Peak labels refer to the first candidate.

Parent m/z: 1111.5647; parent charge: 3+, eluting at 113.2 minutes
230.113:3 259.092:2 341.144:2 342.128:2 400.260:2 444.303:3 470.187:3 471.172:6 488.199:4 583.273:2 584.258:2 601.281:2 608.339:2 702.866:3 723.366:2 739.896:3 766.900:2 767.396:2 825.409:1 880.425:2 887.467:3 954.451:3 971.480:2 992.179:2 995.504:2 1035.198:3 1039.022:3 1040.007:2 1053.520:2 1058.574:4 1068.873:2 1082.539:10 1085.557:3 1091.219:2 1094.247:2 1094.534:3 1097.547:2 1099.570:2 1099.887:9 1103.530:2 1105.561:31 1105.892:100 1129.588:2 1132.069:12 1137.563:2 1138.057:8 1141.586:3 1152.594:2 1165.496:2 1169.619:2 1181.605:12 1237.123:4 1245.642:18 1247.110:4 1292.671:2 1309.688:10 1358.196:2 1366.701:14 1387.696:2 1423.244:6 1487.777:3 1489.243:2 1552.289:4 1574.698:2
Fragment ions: y3 +LRR 444.303, y6²⁺ +IIE 400.260, y11²⁺ 702.866, y12²⁺ +Q 766.900, y14²⁺ +QL 887.467, y16²⁺ +SE 995.504, y17²⁺ +S 1039.022, y18²⁺ +S 1082.539, y19²⁺ +V 1132.069, y20²⁺ +V 1181.605, y21²⁺ +Q 1245.642, y22²⁺ +K 1309.688, y23²⁺ +N 1366.701, y24²⁺ +L 1423.244, y25²⁺ +E 1487.777, y25³⁺ 992.179, y26²⁺ +E 1552.289, y26³⁺ 1035.198, y27³⁺ +T 1068.873, b2 +QT 230.113, b4 +EE 488.199, b5 +L 601.281, b8 +NKQ 971.480, b10 +VV 1169.619, y11-NH3 1387.696, y21-NH3²⁺ 1237.123, y23-NH3²⁺ 1358.196, b3-H2O 341.144, b3-NH3 342.128, b4-H2O 470.187, b4-NH3 471.172, b5-H2O 583.273, b5-NH3 584.258, b7-H2O 825.409, b8-NH3 954.451, b9-NH3 1053.520, b10-NH3 1152.594, prec-H2O³⁺ 1105.561, prec-NH3³⁺ 1105.892, EE internal 259.092, y12²⁺ iso1 767.396
Best match: QTEELNKQVVSSSEQLQSC(+57.02)QTEIIELRR, probability 0.99
Theoretical neutral mass: 3331.6678 Da
Precursor mass error: +1.3 ppm
Matched intensity: 82%
Order not fixed by the main ion series: S13-E14, Q15-L16, S18-E22, I23-E25, L26-R28

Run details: Species in the dataset: Homo sapiens and Mus musculus. Peptides were generated by digestion with trypsin. Acquisition was done on Q Exactive.